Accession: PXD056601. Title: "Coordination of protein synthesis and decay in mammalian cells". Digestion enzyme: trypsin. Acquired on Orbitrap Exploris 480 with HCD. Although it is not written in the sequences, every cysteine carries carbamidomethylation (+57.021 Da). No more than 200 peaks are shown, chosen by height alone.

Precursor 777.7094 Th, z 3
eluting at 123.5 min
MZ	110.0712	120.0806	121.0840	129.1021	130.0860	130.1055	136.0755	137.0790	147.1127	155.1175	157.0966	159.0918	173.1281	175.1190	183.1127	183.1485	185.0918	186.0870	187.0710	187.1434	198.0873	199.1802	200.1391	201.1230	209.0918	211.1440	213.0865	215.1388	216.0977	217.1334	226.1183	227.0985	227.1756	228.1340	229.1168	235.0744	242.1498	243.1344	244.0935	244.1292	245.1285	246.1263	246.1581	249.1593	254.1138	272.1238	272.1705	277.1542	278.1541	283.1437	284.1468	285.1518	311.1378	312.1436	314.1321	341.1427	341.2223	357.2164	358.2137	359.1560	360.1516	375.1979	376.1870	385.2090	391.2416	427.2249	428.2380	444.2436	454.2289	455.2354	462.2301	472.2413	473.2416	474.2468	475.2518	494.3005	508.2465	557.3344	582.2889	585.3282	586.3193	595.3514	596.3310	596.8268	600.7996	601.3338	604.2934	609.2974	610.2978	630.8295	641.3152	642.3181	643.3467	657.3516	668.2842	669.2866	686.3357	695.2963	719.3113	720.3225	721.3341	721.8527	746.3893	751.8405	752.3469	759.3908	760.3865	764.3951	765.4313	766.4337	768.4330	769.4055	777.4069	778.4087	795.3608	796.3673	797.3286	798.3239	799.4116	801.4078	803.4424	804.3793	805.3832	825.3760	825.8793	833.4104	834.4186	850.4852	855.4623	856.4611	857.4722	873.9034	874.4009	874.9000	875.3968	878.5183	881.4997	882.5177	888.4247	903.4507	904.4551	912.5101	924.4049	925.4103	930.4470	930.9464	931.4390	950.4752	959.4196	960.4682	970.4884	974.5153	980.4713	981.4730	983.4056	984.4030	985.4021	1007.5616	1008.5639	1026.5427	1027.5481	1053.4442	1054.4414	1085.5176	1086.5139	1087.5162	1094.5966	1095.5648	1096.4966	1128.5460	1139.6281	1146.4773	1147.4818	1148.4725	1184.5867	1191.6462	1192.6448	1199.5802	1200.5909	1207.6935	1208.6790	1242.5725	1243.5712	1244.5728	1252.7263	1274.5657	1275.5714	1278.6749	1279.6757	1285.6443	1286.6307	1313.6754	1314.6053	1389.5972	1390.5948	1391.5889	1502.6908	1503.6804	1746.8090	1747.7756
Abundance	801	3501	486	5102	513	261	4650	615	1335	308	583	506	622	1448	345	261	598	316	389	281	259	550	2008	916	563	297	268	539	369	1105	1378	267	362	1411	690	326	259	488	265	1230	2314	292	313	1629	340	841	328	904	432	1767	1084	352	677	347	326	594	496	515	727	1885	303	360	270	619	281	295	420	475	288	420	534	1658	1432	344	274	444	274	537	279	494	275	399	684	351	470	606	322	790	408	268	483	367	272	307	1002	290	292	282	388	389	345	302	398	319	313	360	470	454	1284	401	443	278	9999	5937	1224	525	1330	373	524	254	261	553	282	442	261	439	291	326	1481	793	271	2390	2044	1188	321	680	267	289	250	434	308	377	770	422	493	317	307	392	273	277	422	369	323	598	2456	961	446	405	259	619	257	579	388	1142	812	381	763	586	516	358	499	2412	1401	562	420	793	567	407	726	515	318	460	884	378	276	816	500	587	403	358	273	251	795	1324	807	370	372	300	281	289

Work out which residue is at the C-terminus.
Arginine, i.e. R.

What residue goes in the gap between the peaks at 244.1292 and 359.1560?
Delta = 115.0268; match: aspartate (D) (residue mass 115.0269).

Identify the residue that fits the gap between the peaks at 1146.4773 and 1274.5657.
Delta = 128.0884; match: lysine (K) (residue mass 128.0950).

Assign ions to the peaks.
y1 = 175.1190 | y5 = 668.2842 | y6 = 797.3286 | y7 = 983.4056 | y8 = 1146.4773 | y9 = 1274.5657 | y10 = 1389.5972 | y10++ = 695.2963 | y11 = 1502.6908 | y11++ = 751.8405 | y12++ = 825.3760 | y13 = 1746.8090 | y13++ = 873.9034 | y14++ = 930.4470 | b2 = 244.1292 | b3 = 359.1560 | b4 = 472.2413 | b5 = 585.3282 | b2-H2O = 226.1183 | b3-H2O = 341.1427 | b4-H2O = 454.2289 | b12-NH3++ = 759.3908 | a4 = 444.2436 | internal KDI = 357.2164 | internal IPF = 358.2137 | internal FID = 376.1870 | internal PFID = 473.2416 | internal PFIDK = 601.3338 | internal PFIDKY = 764.3951 | immonium F = 120.0806 | immonium Y = 136.0755 | immonium W = 159.0918 | immonium F 13C = 121.0840 | immonium Y 13C = 137.0790 | internal PFID 13C = 474.2468 | y5 13C = 669.2866 | y11++ 13C = 752.3469 | y12++ 13C = 825.8793 | y13++ 13C = 874.4009 | y13++ 13C2 = 874.9000 | y13++ 13C3 = 875.3968 | y14++ 13C = 930.9464 | y7 13C = 984.4030 | y7 13C2 = 985.4021 | y8 13C = 1147.4818 | y9 13C = 1275.5714 | y10 13C = 1390.5948 | y10 13C2 = 1391.5889

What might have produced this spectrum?
DKDIIPFIDKYWECMTTR
Conf.: secure, 99%
Probable second peptide in the scan: AFVHWYVGEGMEEGEFSEAR [z=3] - y2 = 246.1581 | y3 = 375.1979 | y4 = 462.2301 | y5 = 609.2974 | b5 = 641.3152 | y7 = 795.3608 | b6 = 804.3793 | b7 = 903.4507 | y8 = 924.4049 | b8 = 960.4682 | y9 = 1053.4442